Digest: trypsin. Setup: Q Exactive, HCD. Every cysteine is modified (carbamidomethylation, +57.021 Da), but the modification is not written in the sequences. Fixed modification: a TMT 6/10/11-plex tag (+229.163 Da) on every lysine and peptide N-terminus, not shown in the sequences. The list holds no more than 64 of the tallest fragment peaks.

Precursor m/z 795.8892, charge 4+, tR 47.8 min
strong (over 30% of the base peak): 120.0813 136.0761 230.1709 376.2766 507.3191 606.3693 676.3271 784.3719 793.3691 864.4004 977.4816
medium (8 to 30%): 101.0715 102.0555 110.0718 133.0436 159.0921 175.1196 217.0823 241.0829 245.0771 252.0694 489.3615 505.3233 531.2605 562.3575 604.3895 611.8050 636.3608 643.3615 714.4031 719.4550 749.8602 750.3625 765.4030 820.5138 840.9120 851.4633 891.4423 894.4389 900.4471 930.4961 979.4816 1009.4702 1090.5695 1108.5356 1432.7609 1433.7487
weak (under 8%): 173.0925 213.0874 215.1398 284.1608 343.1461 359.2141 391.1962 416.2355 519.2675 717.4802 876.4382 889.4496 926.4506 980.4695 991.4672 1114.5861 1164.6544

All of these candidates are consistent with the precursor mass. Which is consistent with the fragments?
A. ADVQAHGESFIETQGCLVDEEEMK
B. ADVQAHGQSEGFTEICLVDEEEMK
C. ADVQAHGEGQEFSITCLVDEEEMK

C, which is ADVQAHGEGQEFSITCLVDEEEMK.

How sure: 99%
Annotation: 376.2766 y1; 507.3191 y2; 636.3608 y3; 765.4030 y4; 894.4389 y5; 1009.4702 y6; 1108.5356 y7; 416.2355 b2; 643.3615 b4; 714.4031 b5; 851.4633 b6; 519.2675 b8++; 611.8050 b10++; 676.3271 b11++; 749.8602 b12++; 793.3691 b13++; 900.4471 b15++; 980.4695 b16++; 876.4382 y5-H2O; 991.4672 y6-H2O; 891.4423 b7-NH3; 784.3719 b13-H2O++; 840.9120 b14-H2O++; 215.1398 int. IT; 217.0823 int. DE-CO; 245.0771 int. DE; 101.0715 immonium Q; 102.0555 immonium E; 110.0718 immonium H; 120.0813 immonium F; 133.0436 immonium C(cam); 230.1709 whole tag; 750.3625 b12++ isotope